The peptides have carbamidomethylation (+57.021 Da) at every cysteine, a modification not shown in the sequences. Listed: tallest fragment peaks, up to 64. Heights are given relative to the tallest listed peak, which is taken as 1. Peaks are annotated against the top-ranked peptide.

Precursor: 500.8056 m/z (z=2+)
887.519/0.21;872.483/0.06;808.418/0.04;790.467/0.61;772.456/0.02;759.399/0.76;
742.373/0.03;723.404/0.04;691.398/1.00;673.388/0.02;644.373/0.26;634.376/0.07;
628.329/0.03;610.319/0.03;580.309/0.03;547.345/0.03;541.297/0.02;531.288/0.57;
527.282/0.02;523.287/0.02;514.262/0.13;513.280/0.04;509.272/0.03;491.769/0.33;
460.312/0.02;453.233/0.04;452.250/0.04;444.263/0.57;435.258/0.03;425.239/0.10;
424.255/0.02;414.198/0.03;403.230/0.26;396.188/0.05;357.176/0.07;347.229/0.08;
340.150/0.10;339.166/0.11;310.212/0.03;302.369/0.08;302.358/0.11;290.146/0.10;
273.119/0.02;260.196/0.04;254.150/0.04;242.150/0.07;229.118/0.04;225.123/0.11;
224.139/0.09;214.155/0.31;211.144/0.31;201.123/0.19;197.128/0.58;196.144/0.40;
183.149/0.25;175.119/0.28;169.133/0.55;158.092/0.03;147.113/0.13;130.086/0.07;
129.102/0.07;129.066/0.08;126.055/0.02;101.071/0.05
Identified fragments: 147.113 [y1]; 260.196 [y2]; 347.229 [y3]; 460.312 [y4]; 547.345 [y5]; 634.376 [y6]; 691.398 [y7]; 790.467 [y8]; 887.519 [y9]; 444.263 [y9(2+)]; 211.144 [b2]; 310.212 [b3]; 541.297 [b6]; 129.102 [y1-H2O]; 130.086 [y1-NH3]; 673.388 [y7-H2O]; 772.456 [y8-H2O]; 435.258 [y9-H2O(2+)]; 523.287 [b6-H2O]; 723.404 [b8-H2O]; 183.149 [a2]; 254.150 [int(PVG)]
Proposed peptide: LPVGSSISIK (0.99)
Mods: none | Elemental formula: C45H81N11O14 | Calculated monoisotopic mass: 999.5964 Da | Error: +0.2 ppm | Backbone bonds with an ion: 9 of 9 | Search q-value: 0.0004 | Measured neutral mass: 999.597 Da | Order taken from the database: none
Probably mixed in: QIDIQLDR [z=2] - 175.119 [y1]; 242.150 [b2]; 290.146 [y2]; 357.176 [b3]; 403.230 [y3]; 531.288 [y4]; 644.373 [y5]; 759.399 [y6]; 872.483 [y7]

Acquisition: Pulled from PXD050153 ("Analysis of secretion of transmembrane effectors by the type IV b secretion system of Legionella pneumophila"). This one is from Legionella pneumophila. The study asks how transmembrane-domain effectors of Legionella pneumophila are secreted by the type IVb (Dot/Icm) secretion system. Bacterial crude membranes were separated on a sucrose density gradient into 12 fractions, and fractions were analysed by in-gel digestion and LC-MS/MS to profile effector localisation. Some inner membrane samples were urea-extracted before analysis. The enzyme used for digestion was trypsin. The instrument was Q Exactive, and the fragmentation method was HCD.